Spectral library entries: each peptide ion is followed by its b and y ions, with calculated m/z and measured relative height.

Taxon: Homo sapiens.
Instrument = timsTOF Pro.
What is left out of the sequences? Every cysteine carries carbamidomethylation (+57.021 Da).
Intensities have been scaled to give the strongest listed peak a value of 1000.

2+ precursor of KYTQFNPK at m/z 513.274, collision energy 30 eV
521.2719; 510 "b4"
734.3832; 796 "y6"
782.3832; 1000 "b6"
879.4359; 663 "b7"
897.4465; 786 "y7"

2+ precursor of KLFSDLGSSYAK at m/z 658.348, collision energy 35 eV
389.2547; 628 "b3"
468.2453; 533 "y4"
476.2867; 433 "b4"
555.2773; 1000 "y5"
591.3137; 617 "b5"
612.2988; 917 "y6"
704.3978; 267 "b6"
725.3828; 928 "y7"
761.4192; 294 "b7"
840.4098; 889 "y8"
848.4512; 561 "b8"
927.4418; 433 "y9"
935.4833; 461 "b9"
1074.5103; 733 "y10"
1098.5466; 183 "b10"
1169.5837; 372 "b11"
1187.5942; 561 "y11"

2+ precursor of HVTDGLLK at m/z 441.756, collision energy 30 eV
237.1346; 353 "b2"
260.1969; 1000 "y2"
453.2092; 293 "b4"
510.2307; 478 "b5"
545.3293; 368 "y5"
623.3148; 244 "b6"
646.3770; 393 "y6"
736.3988; 318 "b7"
745.4454; 448 "y7"

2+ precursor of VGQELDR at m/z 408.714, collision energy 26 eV
290.1459; 671 "y2"
403.2299; 620 "y3"
532.2725; 684 "y4"
642.3093; 741 "b6"
660.3311; 424 "y5"
717.3526; 1000 "y6"

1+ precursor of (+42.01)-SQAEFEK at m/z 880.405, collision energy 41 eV
329.1456; 842 "b3"
423.2238; 614 "y3"
458.1881; 1000 "b4"
552.2664; 886 "y4"
605.2566; 684 "b5"
734.2991; 430 "b6"
751.3621; 719 "y6"

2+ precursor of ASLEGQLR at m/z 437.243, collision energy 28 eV
272.1605; 642 "b3"
288.2030; 331 "y2"
416.2616; 517 "y3"
473.2831; 497 "y4"
602.3256; 1000 "y5"
715.4097; 862 "y6"
802.4418; 310 "y7"

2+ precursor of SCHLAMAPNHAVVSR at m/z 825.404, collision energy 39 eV
361.2194; 1000 "y3"
498.2129; 669 "b4"
569.2501; 623 "b5"
700.2905; 69 "b6"
771.3276; 677 "b7"
879.4796; 615 "y8"
950.5167; 477 "y9"
1081.5571; 546 "y10"
1152.5942; 185 "y11"

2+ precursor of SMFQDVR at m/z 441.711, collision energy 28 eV
274.1874; 1000 "y2"
389.2143; 671 "y3"
517.2729; 384 "y4"
664.3413; 902 "y5"
795.3818; 360 "y6"

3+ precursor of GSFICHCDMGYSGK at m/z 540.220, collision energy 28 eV
291.1663; 632 "y3"
454.2296; 551 "y4"
459.1782; 665 "y8++"
511.2511; 892 "y5"
527.7077; 1000 "y9++"
607.7230; 319 "y10++"
642.2916; 49 "y6"
664.2650; 303 "y11++"
664.7465; 249 "b11++"
737.7993; 579 "y12++"
757.3185; 751 "y7"
917.3492; 481 "y8"
1054.4081; 319 "y9"

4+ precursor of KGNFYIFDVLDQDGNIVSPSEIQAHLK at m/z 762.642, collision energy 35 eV
397.2558; 378 "y3"
447.2350; 268 "b4"
511.7851; 640 "y9++"
555.3011; 604 "y10++"
596.3515; 573 "y5"
599.3188; 213 "b10++"
604.8353; 622 "y11++"
610.2984; 1000 "b5"
656.8323; 384 "b11++"
709.4355; 469 "y6"
723.3824; 360 "b6"
746.9095; 616 "y14++"
804.4230; 366 "y15++"
838.4781; 518 "y7"
870.4509; 530 "b7"
982.5078; 195 "y18++"
985.4778; 335 "b8"
1022.5629; 634 "y9"
1032.0420; 512 "y19++"
1084.5463; 390 "b9"
1089.5555; 622 "y20++"
1109.5950; 512 "y10"
1163.0897; 183 "y21++"
1197.6302; 335 "b10"
1208.6633; 311 "y11"
1219.6317; 402 "y22++"

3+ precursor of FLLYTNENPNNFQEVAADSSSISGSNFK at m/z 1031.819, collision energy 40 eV
261.1598; 820 "b2"
408.2242; 566 "y3"
537.3071; 1000 "b4"
552.2776; 918 "y5"
635.7991; 500 "y13++"
639.3097; 640 "y6"
685.3333; 812 "y14++"
752.3937; 566 "y7"
752.3978; 656 "b6"
839.4258; 763 "y8"
881.4404; 894 "b7"
926.4578; 353 "y9"
995.4833; 672 "b8"
1107.0089; 451 "y21++"
1128.5167; 320 "y11"
1199.5538; 566 "y12"
1228.5516; 566 "y23++"
1270.5909; 615 "y13"
1369.6594; 369 "y14"

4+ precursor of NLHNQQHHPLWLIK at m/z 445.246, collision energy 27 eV
373.2809; 664 "y3"
479.2361; 471 "b4"
505.2392; 866 "b8++"
559.3602; 655 "y4"
735.3533; 277 "b6"
769.4971; 790 "y6"
775.9206; 1000 "y12++"
906.5560; 395 "y7"
1009.4711; 269 "b8"

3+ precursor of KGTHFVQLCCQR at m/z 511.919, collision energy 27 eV
303.1775; 362 "y2"
312.1230; 547 "y4++"
399.7165; 1000 "b7++"
424.2303; 222 "b4"
463.2082; 335 "y3"
482.2286; 326 "y7++"
571.2987; 416 "b5"
623.2388; 792 "y4"
670.3671; 190 "b6"
736.3229; 688 "y5"
798.4257; 570 "b7"
864.3815; 366 "y6"
911.5098; 158 "b8"
963.4499; 190 "y7"
1110.5183; 199 "y8"

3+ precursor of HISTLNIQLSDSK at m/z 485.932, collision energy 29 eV
234.1448; 247 "y2"
251.1503; 269 "b2"
275.1476; 235 "y5++"
349.1718; 428 "y3"
436.2038; 646 "y4"
439.2299; 910 "b4"
549.2878; 748 "y5"
552.3140; 403 "b5"
554.3115; 56 "b10++"
603.3223; 249 "y11++"
666.3569; 1000 "b6"
677.3464; 922 "y6"
779.4410; 602 "b7"
790.4305; 112 "y7"
904.4734; 120 "y8"
907.4996; 144 "b8"